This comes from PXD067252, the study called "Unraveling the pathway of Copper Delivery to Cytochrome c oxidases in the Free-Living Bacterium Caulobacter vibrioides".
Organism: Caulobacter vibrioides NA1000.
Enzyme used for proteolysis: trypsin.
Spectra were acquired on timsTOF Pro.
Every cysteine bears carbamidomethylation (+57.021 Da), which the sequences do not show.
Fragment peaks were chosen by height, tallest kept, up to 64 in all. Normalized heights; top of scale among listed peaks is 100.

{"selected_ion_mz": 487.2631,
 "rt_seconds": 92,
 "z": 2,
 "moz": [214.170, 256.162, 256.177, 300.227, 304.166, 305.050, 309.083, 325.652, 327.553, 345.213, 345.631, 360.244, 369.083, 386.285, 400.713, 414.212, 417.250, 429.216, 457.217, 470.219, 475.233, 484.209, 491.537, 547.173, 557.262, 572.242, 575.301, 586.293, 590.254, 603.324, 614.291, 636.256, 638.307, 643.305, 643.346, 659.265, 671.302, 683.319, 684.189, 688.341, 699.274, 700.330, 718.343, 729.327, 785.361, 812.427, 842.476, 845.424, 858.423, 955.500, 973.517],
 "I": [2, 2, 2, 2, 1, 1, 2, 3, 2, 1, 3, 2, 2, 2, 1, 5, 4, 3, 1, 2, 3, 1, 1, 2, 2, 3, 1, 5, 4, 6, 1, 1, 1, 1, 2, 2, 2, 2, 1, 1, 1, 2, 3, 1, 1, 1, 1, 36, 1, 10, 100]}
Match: VRDGEGGRK
Confidence in the match: 90%
Precursor mass error: +1.6 ppm
Explained intensity: 55%
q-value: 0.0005
Protein: Triphosphate tunnel metalloenzyme family protein (CCNA_03637, A0A0H3CDM4)
Precursor neutral mass: 972.512 Da
Order not shown by the fragments: V1-R2, G4-E5
Assignments: 417.250: y4 | 603.324: y6 | 718.343: y7 | 256.177: b2 | 557.262: b5 | 614.291: b6 | 671.302: b7 | 414.212: b8^2+ | 586.293: y6-NH3 | 700.330: y7-H2O | 429.216: y8-NH3^2+ | 973.517: parent